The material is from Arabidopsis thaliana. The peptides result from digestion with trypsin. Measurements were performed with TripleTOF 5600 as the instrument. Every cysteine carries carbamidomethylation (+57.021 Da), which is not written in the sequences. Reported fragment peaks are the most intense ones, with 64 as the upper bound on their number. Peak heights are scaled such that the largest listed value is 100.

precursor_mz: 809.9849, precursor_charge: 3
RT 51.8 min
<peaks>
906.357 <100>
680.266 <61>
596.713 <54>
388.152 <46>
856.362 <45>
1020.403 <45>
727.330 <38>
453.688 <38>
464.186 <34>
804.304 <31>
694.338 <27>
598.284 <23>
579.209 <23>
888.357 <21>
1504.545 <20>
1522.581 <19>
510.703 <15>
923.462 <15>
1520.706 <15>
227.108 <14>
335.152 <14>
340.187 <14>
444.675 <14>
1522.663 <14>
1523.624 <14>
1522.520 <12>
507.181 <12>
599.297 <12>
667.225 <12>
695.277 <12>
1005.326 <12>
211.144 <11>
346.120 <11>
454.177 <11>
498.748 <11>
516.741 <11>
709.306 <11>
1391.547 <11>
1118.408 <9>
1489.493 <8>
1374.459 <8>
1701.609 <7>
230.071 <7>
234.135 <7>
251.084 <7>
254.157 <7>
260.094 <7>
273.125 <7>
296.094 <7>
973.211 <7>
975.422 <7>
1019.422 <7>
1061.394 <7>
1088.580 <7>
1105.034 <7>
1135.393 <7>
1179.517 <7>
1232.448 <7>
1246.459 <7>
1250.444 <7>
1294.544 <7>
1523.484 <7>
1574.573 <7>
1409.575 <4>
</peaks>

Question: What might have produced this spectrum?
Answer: AGGSDPLEEYCNDNPETDECR
How sure: 99%

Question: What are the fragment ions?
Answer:
y2 +CR 335.152
y3 +E 464.186
y4 +D 579.209
y5 +T 680.266
y7 +PE 906.357
y7²⁺ 453.688
y8 +N 1020.403
y8²⁺ 510.703
y13 1701.609
b5 388.152
b7 +PL 598.284
b8 +E 727.330
b9 +E 856.362
b10 +Y 1019.422
b14 1522.581
y7-H2O 888.357
y7-H2O²⁺ 444.675
y9-NH3 1118.408
y10-NH3 1232.448
b8-H2O 709.306
b14-H2O 1504.545
precursor-NH3³⁺ 804.304
internal PL 211.144
internal PLE 340.187

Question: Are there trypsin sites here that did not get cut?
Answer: No, none.